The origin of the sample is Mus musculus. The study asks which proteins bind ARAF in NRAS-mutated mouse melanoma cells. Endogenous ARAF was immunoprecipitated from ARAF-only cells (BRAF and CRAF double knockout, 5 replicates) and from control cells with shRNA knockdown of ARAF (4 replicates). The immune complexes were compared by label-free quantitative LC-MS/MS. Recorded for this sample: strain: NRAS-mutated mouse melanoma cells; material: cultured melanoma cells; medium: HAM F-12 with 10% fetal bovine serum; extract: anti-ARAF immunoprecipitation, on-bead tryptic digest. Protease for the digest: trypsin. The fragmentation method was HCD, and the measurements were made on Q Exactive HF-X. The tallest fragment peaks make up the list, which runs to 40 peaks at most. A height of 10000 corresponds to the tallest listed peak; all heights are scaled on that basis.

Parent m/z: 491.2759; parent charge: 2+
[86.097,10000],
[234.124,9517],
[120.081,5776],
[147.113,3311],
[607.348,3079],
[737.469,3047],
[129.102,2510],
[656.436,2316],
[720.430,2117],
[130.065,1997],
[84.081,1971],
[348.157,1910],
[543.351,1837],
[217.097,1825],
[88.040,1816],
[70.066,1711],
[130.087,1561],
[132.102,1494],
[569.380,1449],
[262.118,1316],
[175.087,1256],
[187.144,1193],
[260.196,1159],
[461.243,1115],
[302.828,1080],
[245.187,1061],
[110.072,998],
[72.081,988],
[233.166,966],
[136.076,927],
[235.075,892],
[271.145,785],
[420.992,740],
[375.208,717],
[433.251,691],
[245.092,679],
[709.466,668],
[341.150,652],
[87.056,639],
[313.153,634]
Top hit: NFLSM[+15.9949]LIK (99%)
Formula: C45H76N10O12S | Monoisotopic mass: 980.5365 Da | Precursor error: +0.8 ppm | Matched intensity: 66% | Protein match: Transcription initiation factor TFIID subunit 4B (Taf4b, G5E8Z2) | Taxon: Mus musculus | Observed mass: 980.537 Da
Labelled peaks: y1 at 147.113 | y2 at 260.196 | y5 at 607.348 | y6 at 720.430 | b2 at 262.118 | y1-18 at 129.102 | y1-17 at 130.087 | y5-64 at 543.351 | y6-64 at 656.436 | b2-17 at 245.092 | a1 at 87.056 | a2 at 234.124 | internal-SM[+15.9949] at 235.075 | internal-LSM[+15.9949] at 348.157 | internal-LSM[+15.9949]L at 461.243 | imm. K-17 at 84.081 | imm. L/I at 86.097 | imm. F at 120.081